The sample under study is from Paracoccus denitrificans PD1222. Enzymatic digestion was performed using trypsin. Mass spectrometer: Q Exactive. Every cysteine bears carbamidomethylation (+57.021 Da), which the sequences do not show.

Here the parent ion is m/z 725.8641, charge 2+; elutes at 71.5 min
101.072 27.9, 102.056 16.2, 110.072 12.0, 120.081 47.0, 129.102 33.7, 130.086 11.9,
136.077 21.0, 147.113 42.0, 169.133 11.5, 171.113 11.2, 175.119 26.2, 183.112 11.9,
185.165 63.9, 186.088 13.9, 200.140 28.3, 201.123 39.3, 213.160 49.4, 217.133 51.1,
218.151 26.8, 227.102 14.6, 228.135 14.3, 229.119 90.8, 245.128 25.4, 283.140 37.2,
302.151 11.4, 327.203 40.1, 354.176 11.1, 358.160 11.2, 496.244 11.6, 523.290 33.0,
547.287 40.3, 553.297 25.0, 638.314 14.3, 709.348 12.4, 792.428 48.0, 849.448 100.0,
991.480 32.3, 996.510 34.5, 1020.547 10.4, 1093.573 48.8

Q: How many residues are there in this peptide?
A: It contains 14 residues.

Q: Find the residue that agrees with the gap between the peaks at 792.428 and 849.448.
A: The difference is 57.020, which corresponds to glycine (G), residue mass 57.021.

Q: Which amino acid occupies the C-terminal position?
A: It is lysine (K).

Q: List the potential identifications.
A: LDEPFGPAASTFAK
Est. probability: 99%

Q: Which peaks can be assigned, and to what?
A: 102.056 is imm(E) | 120.081 is imm(F) | 129.102 is y1-H2O | 130.086 is y1-NH3 | 147.113 is y1 | 200.140 is y2-H2O | 201.123 is a2 | 217.133 is int(PF-CO) | 218.151 is y2 | 227.102 is int(EP) | 229.119 is b2 | 245.128 is int(PF) | 302.151 is int(PFG) | 358.160 is b3 | 547.287 is y11++ | 553.297 is y5 | 792.428 is y8 | 849.448 is y9 | 996.510 is y10 | 1093.573 is y11

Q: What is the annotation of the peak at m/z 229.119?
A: At m/z 229.119: b2, corresponding to the first 2 residues (LD), charge 1+.

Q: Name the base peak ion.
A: The signal at m/z 849.448 corresponds to y9, namely the last 9 residues (GPAASTFAK), charge 1+.

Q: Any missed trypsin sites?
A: Count: 0.

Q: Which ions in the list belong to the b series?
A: b2 and b3.